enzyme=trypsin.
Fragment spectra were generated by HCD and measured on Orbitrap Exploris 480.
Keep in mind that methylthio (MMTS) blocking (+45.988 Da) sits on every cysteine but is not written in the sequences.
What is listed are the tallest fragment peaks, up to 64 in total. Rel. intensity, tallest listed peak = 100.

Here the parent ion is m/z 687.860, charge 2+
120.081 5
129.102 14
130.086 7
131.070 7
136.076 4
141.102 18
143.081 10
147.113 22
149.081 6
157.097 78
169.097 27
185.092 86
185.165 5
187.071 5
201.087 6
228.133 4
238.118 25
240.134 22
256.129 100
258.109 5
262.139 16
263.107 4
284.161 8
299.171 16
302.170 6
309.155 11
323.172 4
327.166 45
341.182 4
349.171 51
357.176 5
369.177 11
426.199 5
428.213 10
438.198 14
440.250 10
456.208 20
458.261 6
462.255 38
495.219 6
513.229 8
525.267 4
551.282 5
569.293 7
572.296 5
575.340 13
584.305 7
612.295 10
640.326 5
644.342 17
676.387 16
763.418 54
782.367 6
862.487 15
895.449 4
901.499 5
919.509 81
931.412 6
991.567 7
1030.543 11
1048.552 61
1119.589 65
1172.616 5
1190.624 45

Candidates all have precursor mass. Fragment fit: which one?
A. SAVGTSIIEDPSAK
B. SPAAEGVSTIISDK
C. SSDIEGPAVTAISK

B
Totals of matched b and y ions: 2 for A, 19 for B and 2 for C.

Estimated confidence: secure, 99%
Annotated peaks:
129.102,y1-H2O
130.086,y1-NH3
141.102,int. PA-CO
143.081,int. AA
147.113,y1
157.097,a2
169.097,int. PA
185.092,b2
187.071,int. EG
201.087,int. AE
228.133,a3
238.118,b3-H2O
240.134,int. PAA
256.129,b3
258.109,int. AEG
262.139,y2
284.161,int. STI-H2O
299.171,a4
302.170,int. STI
309.155,b4-H2O
327.166,b4
349.171,y3
357.176,int. AEGV
369.177,int. PAAE
426.199,int. PAAEG
428.213,a5
438.198,b5-H2O
456.208,b5
462.255,y4
495.219,b6-H2O
513.229,b6
525.267,int. PAAEGV
575.340,y5
584.305,a7
612.295,b7
644.342,y13++
676.387,y6
763.418,y7
782.367,b9-H2O
862.487,y8
895.449,b10-H2O
901.499,y9-H2O
919.509,y9
1030.543,y10-H2O
1048.552,y10
1119.589,y11
1172.616,y12-H2O
1190.624,y12